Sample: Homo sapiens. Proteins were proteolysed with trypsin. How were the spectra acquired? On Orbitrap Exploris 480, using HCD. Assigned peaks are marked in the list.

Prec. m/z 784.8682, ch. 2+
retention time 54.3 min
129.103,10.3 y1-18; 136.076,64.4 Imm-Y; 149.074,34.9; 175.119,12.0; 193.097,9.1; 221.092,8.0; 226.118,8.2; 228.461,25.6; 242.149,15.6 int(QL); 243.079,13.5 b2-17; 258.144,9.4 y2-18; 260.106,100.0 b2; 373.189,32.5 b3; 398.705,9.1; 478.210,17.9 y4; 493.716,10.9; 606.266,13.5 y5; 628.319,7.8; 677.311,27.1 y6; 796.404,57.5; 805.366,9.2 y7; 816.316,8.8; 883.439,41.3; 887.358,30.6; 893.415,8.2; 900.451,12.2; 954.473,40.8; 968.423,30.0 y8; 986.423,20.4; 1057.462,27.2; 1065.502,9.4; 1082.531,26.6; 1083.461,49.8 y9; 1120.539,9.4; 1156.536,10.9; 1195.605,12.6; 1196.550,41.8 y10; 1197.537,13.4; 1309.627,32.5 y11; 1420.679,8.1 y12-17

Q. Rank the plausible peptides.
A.
* MQLLDYQAQSDEK: very strong

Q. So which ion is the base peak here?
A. The peak at m/z 260.106 comes from b2, that is, the first 2 residues (MQ), charge 1+.

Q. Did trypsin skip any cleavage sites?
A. No site was missed.